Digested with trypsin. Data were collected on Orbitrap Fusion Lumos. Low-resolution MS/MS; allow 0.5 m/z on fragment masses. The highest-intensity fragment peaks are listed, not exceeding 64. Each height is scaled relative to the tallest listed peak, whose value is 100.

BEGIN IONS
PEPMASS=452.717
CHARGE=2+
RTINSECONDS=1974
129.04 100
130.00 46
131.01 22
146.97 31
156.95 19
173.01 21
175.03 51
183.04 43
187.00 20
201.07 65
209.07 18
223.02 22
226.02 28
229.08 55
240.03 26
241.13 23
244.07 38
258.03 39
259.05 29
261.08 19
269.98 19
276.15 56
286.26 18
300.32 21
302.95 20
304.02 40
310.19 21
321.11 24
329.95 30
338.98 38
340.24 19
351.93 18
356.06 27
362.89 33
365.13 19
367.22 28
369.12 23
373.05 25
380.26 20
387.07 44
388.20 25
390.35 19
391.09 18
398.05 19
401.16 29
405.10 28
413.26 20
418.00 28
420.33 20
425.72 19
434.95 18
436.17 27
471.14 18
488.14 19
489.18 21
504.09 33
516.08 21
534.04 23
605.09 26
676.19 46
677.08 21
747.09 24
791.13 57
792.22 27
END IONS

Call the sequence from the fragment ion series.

Charge 2+ and m/z 452.717 put the neutral mass of the precursor at 903.419 Da.

y ladder, starting at 19.018 for water plus a proton, read from the C-terminus:
y1 146.97: +127.95 = K/Q
y2 276.15: +129.18 = E
y3 405.10: +128.95 = E
y4 534.04: +128.94 = E
y5 605.09: +71.05 = A
y6 676.19: +71.10 = A
y7 791.13: +114.94 = D
Gap from the last y ion to MH+: 113.30 = L/I

Peptide: IDAAEEEK | calculated mass: 903.419 Da. The steps do not tell L from I or K from Q, so the letters chosen there are not shown by the ladders.

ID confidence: confident, 99%
Interpreted peaks:
129.04: y(1)-H2O+
146.97: y(1)+
201.07: a(2)+
229.08: b(2)+
276.15: y(2)+
405.10: y(3)+
534.04: y(4)+
605.09: y(5)+
676.19: y(6)+
677.08: y(6)+ isotope
791.13: y(7)+
792.22: y(7)+ isotope